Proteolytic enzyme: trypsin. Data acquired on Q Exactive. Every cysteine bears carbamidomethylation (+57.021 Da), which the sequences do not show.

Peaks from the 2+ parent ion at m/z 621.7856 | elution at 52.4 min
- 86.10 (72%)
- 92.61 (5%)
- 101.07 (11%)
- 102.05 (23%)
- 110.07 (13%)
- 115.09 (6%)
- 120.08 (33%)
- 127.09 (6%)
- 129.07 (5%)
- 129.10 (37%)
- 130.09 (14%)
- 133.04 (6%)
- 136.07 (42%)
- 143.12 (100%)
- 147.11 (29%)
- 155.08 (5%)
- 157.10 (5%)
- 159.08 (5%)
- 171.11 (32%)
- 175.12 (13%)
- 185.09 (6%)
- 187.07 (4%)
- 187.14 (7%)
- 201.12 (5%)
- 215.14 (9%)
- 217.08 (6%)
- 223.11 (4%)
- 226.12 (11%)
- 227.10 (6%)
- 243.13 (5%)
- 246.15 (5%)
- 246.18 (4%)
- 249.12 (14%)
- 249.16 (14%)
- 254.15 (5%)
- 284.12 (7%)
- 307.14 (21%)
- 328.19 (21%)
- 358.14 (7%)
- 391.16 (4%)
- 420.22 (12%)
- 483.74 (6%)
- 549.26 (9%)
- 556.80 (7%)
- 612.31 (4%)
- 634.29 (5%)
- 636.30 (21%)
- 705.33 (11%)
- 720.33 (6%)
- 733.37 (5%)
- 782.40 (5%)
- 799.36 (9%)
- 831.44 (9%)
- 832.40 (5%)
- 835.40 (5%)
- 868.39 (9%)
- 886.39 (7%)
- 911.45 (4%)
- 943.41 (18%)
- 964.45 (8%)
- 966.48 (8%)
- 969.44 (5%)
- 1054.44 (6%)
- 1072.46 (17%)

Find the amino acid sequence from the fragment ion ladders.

Precursor at m/z 621.7856 and 2+, hence neutral mass 1241.557 Da.

y series from the C-terminal end, starting value H2O + H+ (19.018):
y1 147.11: +128.09 = K
y2 307.14: +160.03 = C(+57.02)
y3 420.22: +113.08 = L/I
y4 549.26: +129.04 = E
y5 636.30: +87.04 = S
y6 799.36: +163.06 = Y
y7 886.39: +87.03 = S
y8 943.41: +57.02 = G
y9 1072.46: +129.05 = E
Gap between the last y ion and the whole peptide (MH+): 170.10 = a gap that may be A + V, or G + L/I (this step gives no order)

From these steps alone: {170.10}EGSYSELCK. L = Leu or Ile.

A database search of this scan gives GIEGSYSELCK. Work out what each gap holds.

170.10 Da is GI, whose residues add up to 170.106.
The peptide's calculated mass is 1241.560 Da.

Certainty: 0.99
What each peak is: 147.11 = y1; 307.14 = y2; 420.22 = y3; 549.26 = y4; 636.30 = y5; 799.36 = y6; 886.39 = y7; 943.41 = y8; 1072.46 = y9; 171.11 = b2; 129.10 = y1-H2O; 130.09 = y1-NH3; 868.39 = y7-H2O; 1054.44 = y9-H2O; 143.12 = a2; 159.08 = internal-EG-CO; 187.07 = internal-EG; 215.14 = internal-IE-CO; 217.08 = internal-SE; 243.13 = internal-IE; 86.10 = Imm-L/I; 102.05 = Imm-E; 133.04 = Imm-C(cam); 136.07 = Imm-Y